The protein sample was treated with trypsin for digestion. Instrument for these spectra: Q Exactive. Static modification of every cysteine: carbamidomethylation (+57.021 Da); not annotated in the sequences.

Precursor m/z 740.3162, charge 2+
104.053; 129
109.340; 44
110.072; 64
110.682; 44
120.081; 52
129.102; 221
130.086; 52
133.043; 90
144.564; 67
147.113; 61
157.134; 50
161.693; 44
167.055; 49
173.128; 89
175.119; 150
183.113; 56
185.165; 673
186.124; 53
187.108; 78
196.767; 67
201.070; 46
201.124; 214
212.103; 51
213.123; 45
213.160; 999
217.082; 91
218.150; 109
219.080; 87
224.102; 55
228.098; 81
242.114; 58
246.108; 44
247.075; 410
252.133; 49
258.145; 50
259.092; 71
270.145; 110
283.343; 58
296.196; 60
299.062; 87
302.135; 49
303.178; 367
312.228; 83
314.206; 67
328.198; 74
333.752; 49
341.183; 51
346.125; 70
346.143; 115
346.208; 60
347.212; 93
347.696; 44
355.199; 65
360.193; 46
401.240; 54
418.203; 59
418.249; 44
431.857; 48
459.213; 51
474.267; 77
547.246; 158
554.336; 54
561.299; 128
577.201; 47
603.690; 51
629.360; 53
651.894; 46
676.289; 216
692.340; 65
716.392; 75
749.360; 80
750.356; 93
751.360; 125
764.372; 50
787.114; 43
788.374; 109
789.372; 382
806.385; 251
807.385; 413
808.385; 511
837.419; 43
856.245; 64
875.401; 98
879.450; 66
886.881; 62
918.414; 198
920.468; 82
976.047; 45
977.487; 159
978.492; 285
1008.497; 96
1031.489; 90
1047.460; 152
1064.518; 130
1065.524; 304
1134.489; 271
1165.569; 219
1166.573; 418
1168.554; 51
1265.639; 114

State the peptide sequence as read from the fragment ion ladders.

The neutral mass of the precursor (m/z 740.3162, 2+) is 1478.618 Da.

y ions: C-terminus first, starting mass water plus a proton (19.018):
y1 175.119: +156.101 = R
y2 303.178: +128.059 = Q
y3 418.203: +115.025 = D
y4 547.246: +129.043 = E
y5 676.289: +129.043 = E
y6 789.372: +113.083 = L/I
y7 918.414: +129.042 = E
y8 1047.460: +129.046 = E
y9 1134.489: +87.029 = S
MH+ minus the last y ion: 345.14 = an unread stretch

b ions in order from the N-terminus, measured from a proton (1.007):
b2 247.075: +246.068 = perhaps D + M (order unknown)
b3 346.143: +99.068 = V

Result: <246.068>VSEELEEDQR, incomplete where a mass is shown. L stands for leucine or isoleucine, which have the same mass.

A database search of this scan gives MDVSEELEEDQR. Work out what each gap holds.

MD weighs 246.067, for the gap of 246.068.
Total: 1478.620 Da calculated, 1478.618 Da from the precursor.

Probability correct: 99%
Annotated peaks: {"247.075": "b2", "789.372": "y6", "303.178": "y2", "1134.489": "y9", "676.289": "y5", "918.414": "y7", "547.246": "y4", "1047.460": "y8", "175.119": "y1", "104.053": "imm M", "346.143": "b3", "219.080": "a2", "346.125": "internal SEE", "418.203": "y3", "302.135": "internal DVS"}